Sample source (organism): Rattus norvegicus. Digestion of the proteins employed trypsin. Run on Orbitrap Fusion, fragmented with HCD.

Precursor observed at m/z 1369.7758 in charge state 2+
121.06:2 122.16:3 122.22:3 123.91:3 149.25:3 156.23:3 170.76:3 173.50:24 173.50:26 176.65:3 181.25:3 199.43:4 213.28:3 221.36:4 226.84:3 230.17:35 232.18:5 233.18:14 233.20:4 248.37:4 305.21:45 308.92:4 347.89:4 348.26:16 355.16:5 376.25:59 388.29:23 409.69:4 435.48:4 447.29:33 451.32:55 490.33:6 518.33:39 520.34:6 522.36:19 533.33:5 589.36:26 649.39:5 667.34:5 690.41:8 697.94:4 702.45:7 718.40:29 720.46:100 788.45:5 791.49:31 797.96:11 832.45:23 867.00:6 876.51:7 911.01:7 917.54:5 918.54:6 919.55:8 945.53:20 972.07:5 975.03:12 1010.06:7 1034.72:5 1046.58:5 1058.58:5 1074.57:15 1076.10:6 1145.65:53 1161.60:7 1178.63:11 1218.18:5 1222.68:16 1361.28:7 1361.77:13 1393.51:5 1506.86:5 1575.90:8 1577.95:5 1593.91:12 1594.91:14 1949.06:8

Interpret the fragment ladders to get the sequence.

The precursor sits at m/z 1369.7758 with charge 2+, so the neutral mass is 2737.537 Da.

Beginning at water plus a proton (19.018), read the y ions from the C-terminus:
y1 451.32: +432.30 = K(+304.21)
y2 522.36: +71.04 = A
y4 720.46: +198.10 = possibly P + T (order not shown)
y5 791.49: +71.03 = A
y6 919.55: +128.06 = Q
y8 1145.65: +226.10 = possibly E + P (order not shown)
y9 1577.95: +432.30 = K(+304.21)
From the final y ion to the whole peptide (MH+): 1160.59 = a gap that this step does not resolve

With a proton (1.007) as the starting point, the b ladder from the N-terminus reads:
b1 376.25: +375.24 = A with the terminal +304.21
b2 447.29: +71.04 = A
b3 518.33: +71.04 = A
b4 589.36: +71.03 = A
b5 718.40: +129.04 = E
b6 832.45: +114.05 = N
b7 945.53: +113.08 = L/I
b8 1074.57: +129.04 = E
b9 1161.60: +87.03 = S
b10 1593.91: +432.31 = K(+304.21)

Sequence with mass gaps: (tmtpro)-AAAAENLESK(tmtpro)[226.10]QA[198.10]AK(tmtpro). L is written for L/I.

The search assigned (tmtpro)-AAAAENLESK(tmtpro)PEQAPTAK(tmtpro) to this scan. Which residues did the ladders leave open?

226.10: PE, 226.095 by calculation
198.10: PT, 198.100 by calculation
Total: 2737.543 Da calculated, 2737.537 Da from the precursor.

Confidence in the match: near certain
Fragment matches: {"whole tag": 305.21, "a1": 348.26, "int(PEQ)": 355.16, "b1": 376.25, "b2": 447.29, "y1": 451.32, "a3": 490.33, "b3": 518.33, "int(SK(tmtpro))": 520.34, "y2": 522.36, "b4": 589.36, "int(ESK(tmtpro))": 649.39, "a5": 690.41, "y4-H2O": 702.45, "b5": 718.40, "y4": 720.46, "b10-H2O^2+": 788.45, "y5": 791.49, "b6": 832.45, "a7": 917.54, "y6": 919.55, "b7": 945.53, "b14^2+": 1010.06, "a8": 1046.58, "b15^2+": 1058.58, "b8": 1074.57, "y8": 1145.65, "b9": 1161.60, "b10-H2O": 1575.90, "y9": 1577.95, "b10": 1593.91, "b10 isotope": 1594.91}